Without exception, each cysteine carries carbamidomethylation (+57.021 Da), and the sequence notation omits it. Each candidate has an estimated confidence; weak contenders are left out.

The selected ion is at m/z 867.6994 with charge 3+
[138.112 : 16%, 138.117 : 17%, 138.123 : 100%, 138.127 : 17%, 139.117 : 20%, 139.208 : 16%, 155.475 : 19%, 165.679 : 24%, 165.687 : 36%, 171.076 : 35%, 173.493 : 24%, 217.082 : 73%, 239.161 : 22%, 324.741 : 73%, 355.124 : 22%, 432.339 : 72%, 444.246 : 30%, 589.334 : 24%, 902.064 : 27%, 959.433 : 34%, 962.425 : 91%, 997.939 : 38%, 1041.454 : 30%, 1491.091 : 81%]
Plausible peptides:
  TDSSESASSESESTEKPSESDAPEK (high, 90%)
Molecular formula: C101H161N27O53
Theoretical neutral mass: 2600.0733 Da
Error: +1.2 ppm
Explained intensity: 31%
Bond coverage: 6 of 24
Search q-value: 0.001
Stretches of unproven order: T1-D2, S3-E5, S8-K16, P17-D21, A22-K25
Fragment matches:
[138.112 : 16% <?>, 138.117 : 17% <?>, 138.123 : 100% <?>, 138.127 : 17% <?>, 139.117 : 20% <?>, 139.208 : 16% <?>, 155.475 : 19% <?>, 165.679 : 24% <?>, 165.687 : 36% <?>, 171.076 : 35% <?>, 173.493 : 24% <?>, 217.082 : 73% <b2>, 239.161 : 22% <?>, 324.741 : 73% <?>, 355.124 : 22% <?>, 432.339 : 72% <?>, 444.246 : 30% <y4>, 589.334 : 24% <?>, 902.064 : 27% <?>, 959.433 : 34% <y9>, 962.425 : 91% <y18++>, 997.939 : 38% <y19++>, 1041.454 : 30% <y20++>, 1491.091 : 81% <?>]

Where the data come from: Sample origin: Triticum aestivum. Sample conditions: material: leaf. The digest was prepared with trypsin. Which instrument? Orbitrap Fusion.